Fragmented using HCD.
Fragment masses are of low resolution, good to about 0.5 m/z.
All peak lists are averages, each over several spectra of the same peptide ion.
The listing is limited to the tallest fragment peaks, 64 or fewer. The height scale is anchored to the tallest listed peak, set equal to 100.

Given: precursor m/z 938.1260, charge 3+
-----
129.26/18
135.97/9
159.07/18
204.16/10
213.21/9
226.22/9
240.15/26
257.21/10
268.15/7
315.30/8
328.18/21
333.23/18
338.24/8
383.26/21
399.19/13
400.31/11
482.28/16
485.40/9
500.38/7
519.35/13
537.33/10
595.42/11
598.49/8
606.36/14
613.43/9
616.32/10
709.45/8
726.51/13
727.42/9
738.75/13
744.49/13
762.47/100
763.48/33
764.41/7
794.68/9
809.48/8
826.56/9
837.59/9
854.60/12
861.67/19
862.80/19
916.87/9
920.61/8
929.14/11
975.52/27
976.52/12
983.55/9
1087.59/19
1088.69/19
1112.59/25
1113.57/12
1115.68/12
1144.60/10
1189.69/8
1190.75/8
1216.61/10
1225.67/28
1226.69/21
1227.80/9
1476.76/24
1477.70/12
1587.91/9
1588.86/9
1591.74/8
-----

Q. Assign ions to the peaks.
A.
762.47: y7
763.48: y7 isotope
1225.67: b10 or b22 2+
975.52: y9
1112.59: b9
1088.69: y10
861.67: y8
129.26: y1-H2O
333.23: y6 2+
726.51: b6
744.49: y7-H2O
519.35: y5-H2O
1113.57: b9 isotope
595.42: y11 2+
537.33: y5
485.40: b4
794.68: y15 2+
613.43: b10 2+
837.59: b7-NH3
983.55: b8
826.56: a7
1587.91: y15
1588.86: y15 isotope
1189.69: y11
338.24: b3
709.45: b6-NH3
598.49: b5

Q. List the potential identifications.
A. LSHFLQQEELPDDATINVPQSSTDK, 99%

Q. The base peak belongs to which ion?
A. The identity of the m/z 762.47 peak is y7: the last 7 residues (PQSSTDK), charge 1+.